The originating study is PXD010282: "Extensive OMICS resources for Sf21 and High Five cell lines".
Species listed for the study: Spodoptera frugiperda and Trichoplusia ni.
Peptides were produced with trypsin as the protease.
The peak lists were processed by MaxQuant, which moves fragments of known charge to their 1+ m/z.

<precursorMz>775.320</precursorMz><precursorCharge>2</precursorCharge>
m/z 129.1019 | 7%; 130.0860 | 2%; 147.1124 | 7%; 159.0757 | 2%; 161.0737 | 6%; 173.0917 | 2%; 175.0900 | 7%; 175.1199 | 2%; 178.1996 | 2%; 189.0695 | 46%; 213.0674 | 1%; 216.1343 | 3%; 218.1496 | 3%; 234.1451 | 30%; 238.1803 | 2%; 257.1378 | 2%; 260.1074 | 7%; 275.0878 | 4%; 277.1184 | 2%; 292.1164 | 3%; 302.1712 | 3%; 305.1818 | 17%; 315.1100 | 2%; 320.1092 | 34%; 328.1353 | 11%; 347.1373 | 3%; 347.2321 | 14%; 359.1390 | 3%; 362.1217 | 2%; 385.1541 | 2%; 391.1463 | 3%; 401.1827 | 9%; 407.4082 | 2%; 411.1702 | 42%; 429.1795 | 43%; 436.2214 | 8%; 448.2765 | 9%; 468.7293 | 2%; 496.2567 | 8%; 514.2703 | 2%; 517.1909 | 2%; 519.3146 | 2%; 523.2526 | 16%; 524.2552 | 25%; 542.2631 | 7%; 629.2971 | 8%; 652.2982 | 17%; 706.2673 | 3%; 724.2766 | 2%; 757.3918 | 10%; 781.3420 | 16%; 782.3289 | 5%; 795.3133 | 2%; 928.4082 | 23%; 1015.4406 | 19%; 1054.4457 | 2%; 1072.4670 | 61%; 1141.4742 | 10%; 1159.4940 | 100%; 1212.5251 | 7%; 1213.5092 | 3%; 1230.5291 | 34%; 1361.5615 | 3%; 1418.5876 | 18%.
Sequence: MGMASGSFEESMSAK (confident, 99%)
Monoisotopic mass: 1548.6259 Da; Intensity explained: 64%; Backbone bonds with an ion: 14 of 14; Taxon: Trichoplusia ni; Precursor neutral mass: 1548.625 Da
Peaks accounted for: y1-H2O at 129.1019 | y1-NH3 at 130.0860 | y1 at 147.1124 | AS internal at 159.0757 | a2 at 161.0737 | b2 at 189.0695 | y2 at 218.1496 | GMA internal at 260.1074 | FE internal at 277.1184 | a3 at 292.1164 | y3 at 305.1818 | b3 at 320.1092 | GMAS internal at 347.1373 | b4 at 391.1463 | y4 at 436.2214 | b6-H2O at 517.1909 | y5 at 523.2526 | y6 at 652.2982 | y7 at 781.3420 | y8 at 928.4082 | y9 at 1015.4406 | y10-H2O at 1054.4457 | y10 at 1072.4670 | y11-H2O at 1141.4742 | y11 at 1159.4940 | y12-H2O at 1212.5251 | y12-NH3 at 1213.5092 | y12 at 1230.5291 | y13 at 1361.5615 | y14 at 1418.5876